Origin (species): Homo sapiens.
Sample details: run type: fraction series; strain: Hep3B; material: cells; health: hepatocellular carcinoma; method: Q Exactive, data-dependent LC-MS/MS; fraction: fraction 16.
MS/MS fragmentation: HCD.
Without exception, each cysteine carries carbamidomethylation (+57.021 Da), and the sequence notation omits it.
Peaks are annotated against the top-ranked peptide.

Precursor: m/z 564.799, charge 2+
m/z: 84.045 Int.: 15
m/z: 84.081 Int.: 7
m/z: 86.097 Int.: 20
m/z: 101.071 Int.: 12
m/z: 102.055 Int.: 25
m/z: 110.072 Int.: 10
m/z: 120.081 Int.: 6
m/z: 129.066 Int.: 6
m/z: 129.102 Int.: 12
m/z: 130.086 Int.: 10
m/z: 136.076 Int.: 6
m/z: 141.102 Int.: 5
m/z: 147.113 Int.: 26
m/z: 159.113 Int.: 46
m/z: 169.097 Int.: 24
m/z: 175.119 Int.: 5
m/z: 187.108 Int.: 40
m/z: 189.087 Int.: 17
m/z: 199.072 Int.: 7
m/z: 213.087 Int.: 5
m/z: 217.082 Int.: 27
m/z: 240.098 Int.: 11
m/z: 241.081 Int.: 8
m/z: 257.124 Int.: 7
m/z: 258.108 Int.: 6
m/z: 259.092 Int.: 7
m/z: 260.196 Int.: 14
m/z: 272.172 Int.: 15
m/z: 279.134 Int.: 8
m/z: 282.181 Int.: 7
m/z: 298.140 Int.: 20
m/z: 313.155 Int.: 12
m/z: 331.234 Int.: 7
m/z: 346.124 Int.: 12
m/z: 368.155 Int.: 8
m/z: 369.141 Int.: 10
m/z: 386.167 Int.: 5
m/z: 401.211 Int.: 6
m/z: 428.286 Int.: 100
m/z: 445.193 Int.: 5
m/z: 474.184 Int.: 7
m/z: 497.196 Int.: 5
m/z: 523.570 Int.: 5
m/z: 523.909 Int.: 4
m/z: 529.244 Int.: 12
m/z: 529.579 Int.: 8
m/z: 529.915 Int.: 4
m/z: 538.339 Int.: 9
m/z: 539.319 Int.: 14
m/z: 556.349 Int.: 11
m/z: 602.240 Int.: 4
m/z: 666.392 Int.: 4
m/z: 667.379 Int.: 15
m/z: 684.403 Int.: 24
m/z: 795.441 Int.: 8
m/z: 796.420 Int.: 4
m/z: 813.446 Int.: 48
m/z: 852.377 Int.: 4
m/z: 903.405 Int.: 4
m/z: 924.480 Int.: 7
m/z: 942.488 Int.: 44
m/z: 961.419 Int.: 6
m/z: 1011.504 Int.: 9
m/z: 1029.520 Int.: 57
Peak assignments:
147.113 y1 +K
260.196 y2 +L
331.234 y3 +A
428.286 y4 +P
556.349 y5 +Q
684.403 y6 +Q
813.446 y7 +E
942.488 y8 +E
1029.520 y9 +S
187.108 b2 +VS
445.193 b4 +EE
129.102 y1-H2O
130.086 y1-NH3
539.319 y5-NH3
667.379 y6-NH3
795.441 y7-H2O
796.420 y7-NH3
924.480 y8-H2O
1011.504 y9-H2O
169.097 b2-H2O
298.140 b3-H2O
852.377 b8-NH3
159.113 a2
189.087 int. SE-CO
199.072 int. SE-H2O
217.082 int. SE
240.098 int. EQ-H2O
241.081 int. EE-H2O
257.124 int. QQ
258.108 int. EQ
259.092 int. EE
282.181 int. PAL
346.124 int. SEE
368.155 int. EQQ-H2O
386.167 int. EQQ
474.184 int. SEEQ
84.045 imm. E-H2O
84.081 imm. K-NH3
86.097 imm. L/I
101.071 imm. Q
102.055 imm. E
First choice: VSEEQQPALK (prob. 0.99)
Molecular formula: C48H81N13O18
Monoisotopic mass: 1127.5823 Da
Share of listed intensity explained: 83%
Cleavages seen: 9 of 9
Protein: ATP-binding cassette sub-family F member 1 (ABCF1, Q8NE71)
Position in protein: 165-174
Residues the ladder does not order: none